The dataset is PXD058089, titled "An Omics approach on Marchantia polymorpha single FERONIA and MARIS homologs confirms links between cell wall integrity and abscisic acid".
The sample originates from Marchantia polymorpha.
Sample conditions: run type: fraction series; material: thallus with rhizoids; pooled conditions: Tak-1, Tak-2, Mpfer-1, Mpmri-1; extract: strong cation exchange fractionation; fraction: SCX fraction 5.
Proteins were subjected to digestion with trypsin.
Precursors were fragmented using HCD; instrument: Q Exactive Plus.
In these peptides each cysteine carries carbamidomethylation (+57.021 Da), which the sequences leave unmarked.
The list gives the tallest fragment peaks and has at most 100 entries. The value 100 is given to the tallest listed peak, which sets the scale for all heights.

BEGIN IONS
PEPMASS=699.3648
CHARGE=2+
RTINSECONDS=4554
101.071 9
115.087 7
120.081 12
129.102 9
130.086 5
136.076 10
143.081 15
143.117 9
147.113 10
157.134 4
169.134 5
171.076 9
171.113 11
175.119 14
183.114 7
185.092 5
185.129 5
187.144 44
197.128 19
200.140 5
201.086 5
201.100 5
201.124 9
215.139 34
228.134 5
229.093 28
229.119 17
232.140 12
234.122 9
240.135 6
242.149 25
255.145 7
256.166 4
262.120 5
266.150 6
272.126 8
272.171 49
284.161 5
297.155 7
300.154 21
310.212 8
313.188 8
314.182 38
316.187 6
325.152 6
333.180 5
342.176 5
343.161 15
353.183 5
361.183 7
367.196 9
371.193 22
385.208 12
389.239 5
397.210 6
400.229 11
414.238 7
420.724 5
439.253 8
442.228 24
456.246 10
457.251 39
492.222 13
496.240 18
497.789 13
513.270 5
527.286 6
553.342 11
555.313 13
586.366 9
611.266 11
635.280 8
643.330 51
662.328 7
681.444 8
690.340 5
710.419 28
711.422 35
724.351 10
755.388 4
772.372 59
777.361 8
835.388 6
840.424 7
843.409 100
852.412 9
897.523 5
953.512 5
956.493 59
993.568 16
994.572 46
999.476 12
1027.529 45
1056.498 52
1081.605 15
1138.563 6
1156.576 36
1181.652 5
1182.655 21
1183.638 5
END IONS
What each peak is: 101.071 (immonium Q), 115.087 (a2+), 143.081 (b2+), 175.119 (y1+), 242.149 (b3+), 255.145 (y2-NH3+), 256.166 (int. ALA), 272.171 (y2+), 300.154 (int. AVE), 353.183 (b4-H2O+), 371.193 (b4+), 385.208 (int. EALA), 400.229 (y3+), 442.228 (b5+), 457.251 (y4+), 555.313 (b6+), 643.330 (y5+), 755.388 (b8+), 772.372 (y6+), 843.409 (y7+), 956.493 (y8+), 1027.529 (y9+), 1138.563 (y10-H2O+), 1156.576 (y10+)
What it could be:
#1 AAVEALAEWGQPR (confidence 99%)
Modified residues: none | Elemental formula: C62H96N18O19 | Explained intensity: 42% | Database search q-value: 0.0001 | Observed mass: 1396.715 Da | Order not fixed by the main ion series: none
Probably co-isolated: GGGGIGFQLDYGEK/2 at m/z 699.34, with 147.113 (y1+), 229.093 (b4+), 342.176 (b5+), 496.240 (y4+), 611.266 (y5+), 724.351 (y6+), 852.412 (y7+), 999.476 (y8+), 1056.498 (y9+)